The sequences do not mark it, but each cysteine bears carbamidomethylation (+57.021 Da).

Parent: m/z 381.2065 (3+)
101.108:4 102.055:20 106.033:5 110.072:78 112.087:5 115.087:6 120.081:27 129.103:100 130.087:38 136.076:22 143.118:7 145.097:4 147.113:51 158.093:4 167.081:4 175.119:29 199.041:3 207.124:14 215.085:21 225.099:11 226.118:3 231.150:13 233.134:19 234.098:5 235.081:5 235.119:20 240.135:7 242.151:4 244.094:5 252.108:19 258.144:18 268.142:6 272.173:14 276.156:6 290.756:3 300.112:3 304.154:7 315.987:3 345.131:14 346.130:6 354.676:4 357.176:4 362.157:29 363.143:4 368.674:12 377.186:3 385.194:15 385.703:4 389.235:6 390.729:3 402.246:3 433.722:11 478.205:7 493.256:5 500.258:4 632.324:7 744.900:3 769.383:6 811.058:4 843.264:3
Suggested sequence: KFPHNEIEK
Posterior probability: 99%
Modified residues: none; Precursor mass error: +4.3 ppm; Intensity explained: 55%; Backbone bonds with an ion: 5 of 8; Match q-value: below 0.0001; From protein: Acyl-CoA desaturase (NCU05259, Q7S8C6); Residues: 316-324; Taxon: Neurospora crassa; Order not fixed by the main ion series: K1-P3, N5-E6
Ion assignments: 101.11 is a1 | 102.06 is imm. E | 110.07 is imm. H | 120.08 is imm. F | 129.10 is y1-H2O | 130.09 is y1-NH3 | 147.11 is y1 | 258.14 is y2-H2O | 276.16 is y2 | 304.15 is b5-NH3²⁺ | 357.18 is NEI internal | 368.67 is b6-NH3²⁺ | 377.19 is b6²⁺ | 385.19 is y6²⁺ | 389.24 is y3 | 433.72 is b7²⁺ | 478.21 is PHNE internal | 493.26 is b4-NH3 | 632.32 is y5 | 769.38 is y6

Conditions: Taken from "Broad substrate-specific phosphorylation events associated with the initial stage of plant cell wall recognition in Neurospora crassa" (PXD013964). The specimen is from Neurospora crassa. Digestion protease: trypsin. MS/MS acquired on Q Exactive.